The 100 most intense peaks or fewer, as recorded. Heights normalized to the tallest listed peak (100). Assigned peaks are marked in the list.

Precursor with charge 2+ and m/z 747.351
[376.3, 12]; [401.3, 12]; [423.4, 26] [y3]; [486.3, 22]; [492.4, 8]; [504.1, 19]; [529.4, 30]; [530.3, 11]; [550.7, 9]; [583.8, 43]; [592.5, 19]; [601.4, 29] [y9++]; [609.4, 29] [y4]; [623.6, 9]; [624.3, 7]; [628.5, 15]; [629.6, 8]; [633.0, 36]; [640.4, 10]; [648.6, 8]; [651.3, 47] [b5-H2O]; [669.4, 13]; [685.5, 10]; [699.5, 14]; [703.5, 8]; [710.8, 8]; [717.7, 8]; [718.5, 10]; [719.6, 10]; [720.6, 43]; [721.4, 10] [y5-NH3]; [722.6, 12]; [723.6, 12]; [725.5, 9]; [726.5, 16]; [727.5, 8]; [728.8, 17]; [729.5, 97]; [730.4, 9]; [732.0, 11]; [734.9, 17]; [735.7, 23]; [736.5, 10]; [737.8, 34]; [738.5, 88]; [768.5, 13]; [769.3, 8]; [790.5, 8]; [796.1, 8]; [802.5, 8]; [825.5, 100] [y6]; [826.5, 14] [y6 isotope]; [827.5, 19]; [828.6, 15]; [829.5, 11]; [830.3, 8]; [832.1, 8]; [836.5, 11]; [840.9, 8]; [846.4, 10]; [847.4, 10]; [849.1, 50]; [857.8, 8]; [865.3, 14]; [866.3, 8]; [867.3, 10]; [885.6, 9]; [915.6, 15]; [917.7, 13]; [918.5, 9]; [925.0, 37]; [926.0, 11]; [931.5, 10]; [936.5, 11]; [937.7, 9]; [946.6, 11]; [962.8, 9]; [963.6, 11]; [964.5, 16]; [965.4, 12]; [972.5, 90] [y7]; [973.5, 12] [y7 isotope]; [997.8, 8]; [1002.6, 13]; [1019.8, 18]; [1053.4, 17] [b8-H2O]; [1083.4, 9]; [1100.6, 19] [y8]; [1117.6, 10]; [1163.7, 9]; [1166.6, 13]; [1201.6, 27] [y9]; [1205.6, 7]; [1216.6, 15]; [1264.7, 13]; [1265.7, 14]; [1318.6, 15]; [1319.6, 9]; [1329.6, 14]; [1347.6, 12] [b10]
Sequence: EYTQFSEWYLK, confident
Theoretical neutral mass: 1492.6874 Da
Matched intensity: 24%
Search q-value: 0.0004
Precursor neutral mass: 1492.687 Da
Residues the ladder does not order: E1-Y2, S6-E7, Y9-L10

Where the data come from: The biological source of the sample is Magallana gigas. Digestion protease: trypsin. The fragment scans are low resolution (about ±0.5 m/z).